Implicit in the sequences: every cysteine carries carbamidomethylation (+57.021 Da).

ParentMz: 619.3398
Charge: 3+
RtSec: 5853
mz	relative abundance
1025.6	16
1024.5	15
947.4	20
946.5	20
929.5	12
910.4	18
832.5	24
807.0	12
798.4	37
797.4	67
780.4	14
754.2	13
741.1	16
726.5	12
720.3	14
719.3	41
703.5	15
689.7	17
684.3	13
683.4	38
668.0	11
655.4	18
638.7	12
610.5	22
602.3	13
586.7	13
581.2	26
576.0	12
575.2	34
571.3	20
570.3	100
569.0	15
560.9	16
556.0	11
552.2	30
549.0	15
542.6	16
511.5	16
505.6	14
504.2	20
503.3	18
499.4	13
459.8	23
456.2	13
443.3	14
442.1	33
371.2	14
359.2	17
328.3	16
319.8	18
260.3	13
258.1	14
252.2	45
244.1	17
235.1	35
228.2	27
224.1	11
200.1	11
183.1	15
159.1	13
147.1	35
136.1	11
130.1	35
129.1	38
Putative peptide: ARVDQLNLNLTDDQIK (almost certain)
Formula: C78H134N24O28
Theoretical neutral mass: 1854.9799 Da
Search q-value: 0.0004
Protein match: Homocitrate synthase, cytosolic isozyme (LYS20, P48570)
Protein positions: 348-363
Observed mass: 1854.998 Da
Stretches of unproven order: A1-R2, V3-D4, T11-D12, D13-Q14
Explained peaks: 129.1 (y1-18), 147.1 (y1), 200.1 (a2), 228.2 (b2), 252.2 (y4^2+), 260.3 (y2), 371.2 (y3-17), 442.1 (b4), 443.3 (b4 M+1), 456.2 (b8^2+), 503.3 (y4), 570.3 (b5), 571.3 (b5 M+1), 655.4 (a6), 683.4 (b6), 684.3 (b6 M+1), 719.3 (y6), 720.3 (y6 M+1), 780.4 (b7-17), 797.4 (b7), 798.4 (b7 M+1), 832.5 (y7), 910.4 (b8), 946.5 (y8)

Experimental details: The sample was taken from Saccharomyces cerevisiae. Proteins were subjected to digestion with trypsin. Mass spectrometer used: Orbitrap Fusion Lumos. Low-resolution MS/MS; allow 0.5 m/z on fragment masses.